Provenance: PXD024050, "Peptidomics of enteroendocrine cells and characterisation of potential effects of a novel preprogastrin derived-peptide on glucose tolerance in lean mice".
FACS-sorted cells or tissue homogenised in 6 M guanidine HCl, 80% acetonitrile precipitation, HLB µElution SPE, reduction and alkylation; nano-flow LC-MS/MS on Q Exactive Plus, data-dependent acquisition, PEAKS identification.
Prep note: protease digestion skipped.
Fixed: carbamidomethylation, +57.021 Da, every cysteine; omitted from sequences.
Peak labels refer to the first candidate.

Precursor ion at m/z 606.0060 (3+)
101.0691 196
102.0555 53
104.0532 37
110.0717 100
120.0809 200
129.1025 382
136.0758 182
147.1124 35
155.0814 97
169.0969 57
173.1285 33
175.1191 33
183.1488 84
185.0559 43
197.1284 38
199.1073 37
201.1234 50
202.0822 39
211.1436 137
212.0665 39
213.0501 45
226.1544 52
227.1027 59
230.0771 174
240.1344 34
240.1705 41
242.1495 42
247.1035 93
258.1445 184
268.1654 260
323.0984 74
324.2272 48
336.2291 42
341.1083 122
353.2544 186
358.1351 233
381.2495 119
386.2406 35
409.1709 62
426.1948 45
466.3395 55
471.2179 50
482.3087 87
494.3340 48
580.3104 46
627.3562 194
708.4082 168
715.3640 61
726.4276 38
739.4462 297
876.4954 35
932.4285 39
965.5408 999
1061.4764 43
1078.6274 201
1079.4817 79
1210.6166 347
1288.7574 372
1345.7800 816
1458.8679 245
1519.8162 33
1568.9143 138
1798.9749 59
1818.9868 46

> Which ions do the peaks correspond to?
258.14: y3 +PAA; 386.24: y4 +K; 739.45: y7 +PKQ; 965.54: y9 +PE; 1078.63: y10 +L; 1288.76: y12 +PL; 1345.78: y13 +G; 1458.87: y14 +L; 230.08: b2 +DN; 358.14: b3 +Q; 471.22: b4 +L; 240.13: y3-H2O; 1568.91: y15-H2O; 212.07: b2-H2O; 213.05: b2-NH3; 341.11: b3-NH3; 202.08: a2; 155.08: int GP; 169.10: int PA; 183.15: int PL-CO; 199.11: int PE-CO; 211.14: int PL; 226.15: int PK; 227.10: int PE; 242.15: int QL; 268.17: int LGP; 324.23: int PLL; 381.25: int LGPL; 482.31: int PKQK; 580.31: int PEPKQ; 708.41: int PEPKQK; 102.06: imm(E)

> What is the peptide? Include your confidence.
1. DNQLGPLLPEPKQKPAA, probability 99%

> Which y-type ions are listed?
y3, y4, y7, y9, y10, y12, y13 and y14.